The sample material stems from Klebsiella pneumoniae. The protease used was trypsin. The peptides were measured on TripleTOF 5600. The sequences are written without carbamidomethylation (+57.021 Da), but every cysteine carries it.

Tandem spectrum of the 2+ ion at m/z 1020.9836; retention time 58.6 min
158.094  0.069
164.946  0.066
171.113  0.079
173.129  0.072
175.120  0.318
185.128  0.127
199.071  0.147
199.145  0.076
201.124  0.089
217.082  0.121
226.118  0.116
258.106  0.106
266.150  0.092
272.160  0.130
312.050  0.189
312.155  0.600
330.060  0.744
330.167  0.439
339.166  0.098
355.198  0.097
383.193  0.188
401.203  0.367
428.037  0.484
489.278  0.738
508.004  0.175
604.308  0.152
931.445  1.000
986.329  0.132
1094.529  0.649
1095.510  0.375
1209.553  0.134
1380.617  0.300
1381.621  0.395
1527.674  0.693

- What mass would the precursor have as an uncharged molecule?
  The neutral mass is 2039.953 Da, from (m/z − 1.00728) × 2.

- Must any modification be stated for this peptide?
  None to report.

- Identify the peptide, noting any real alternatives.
  #1 ESLAIFGNDYPTEDGTGVR [almost certain, 99%]

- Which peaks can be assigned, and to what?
  m/z 175.120: y1
m/z 489.278: y5
m/z 604.308: y6
m/z 931.445: y9
m/z 1094.529: y10
m/z 1209.553: y11
m/z 1380.617: y13
m/z 1527.674: y14
m/z 217.082: b2
m/z 330.167: b3
m/z 401.203: b4
m/z 158.094: y1-NH3
m/z 199.071: b2-H2O
m/z 312.155: b3-H2O
m/z 383.193: b4-H2O
m/z 173.129: int SL-CO
m/z 185.128: int LA
m/z 201.124: int SL
m/z 272.160: int SLA
m/z 1381.621: y13 M+1

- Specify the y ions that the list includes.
  y1, y5, y6, y9, y10, y11, y13 and y14.

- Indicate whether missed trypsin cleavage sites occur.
  None were missed.

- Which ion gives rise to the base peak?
  m/z 931.445 is labelled y9, which refers to the last 9 residues (PTEDGTGVR), charge 1+.